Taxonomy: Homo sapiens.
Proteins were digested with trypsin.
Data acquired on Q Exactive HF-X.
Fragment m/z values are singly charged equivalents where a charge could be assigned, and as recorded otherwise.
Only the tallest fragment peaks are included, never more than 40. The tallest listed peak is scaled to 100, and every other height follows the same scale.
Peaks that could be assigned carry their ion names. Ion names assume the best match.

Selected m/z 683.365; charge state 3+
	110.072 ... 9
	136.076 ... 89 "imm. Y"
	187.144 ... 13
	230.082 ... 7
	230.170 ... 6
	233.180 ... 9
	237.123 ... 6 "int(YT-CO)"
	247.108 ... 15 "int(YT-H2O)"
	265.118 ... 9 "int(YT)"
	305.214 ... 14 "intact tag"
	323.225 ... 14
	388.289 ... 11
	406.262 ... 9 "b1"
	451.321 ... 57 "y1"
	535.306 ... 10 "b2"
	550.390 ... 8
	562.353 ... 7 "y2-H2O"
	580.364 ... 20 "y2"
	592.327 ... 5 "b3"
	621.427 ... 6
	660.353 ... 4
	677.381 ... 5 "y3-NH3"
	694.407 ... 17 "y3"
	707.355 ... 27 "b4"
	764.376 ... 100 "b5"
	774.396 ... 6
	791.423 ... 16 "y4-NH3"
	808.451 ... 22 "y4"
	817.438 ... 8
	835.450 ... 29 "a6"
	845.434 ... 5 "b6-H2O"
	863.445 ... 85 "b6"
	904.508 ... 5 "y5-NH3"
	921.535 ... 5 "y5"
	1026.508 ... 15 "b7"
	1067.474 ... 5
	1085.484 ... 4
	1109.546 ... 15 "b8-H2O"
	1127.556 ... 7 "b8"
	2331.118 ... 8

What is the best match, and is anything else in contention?
1. (+304.21)-TEGDGVYTLNNEK(+304.21): confident, 99%

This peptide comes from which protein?
Haptoglobin (HP, P00738), residues 119 to 131.

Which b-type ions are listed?
b1, b2, b3, b4, b5, b6, b7 and b8.

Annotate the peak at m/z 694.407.
The ion y3 gives the peak at m/z 694.407; it corresponds to the last 3 residues (NEK), charge 1+.

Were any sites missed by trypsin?
Zero.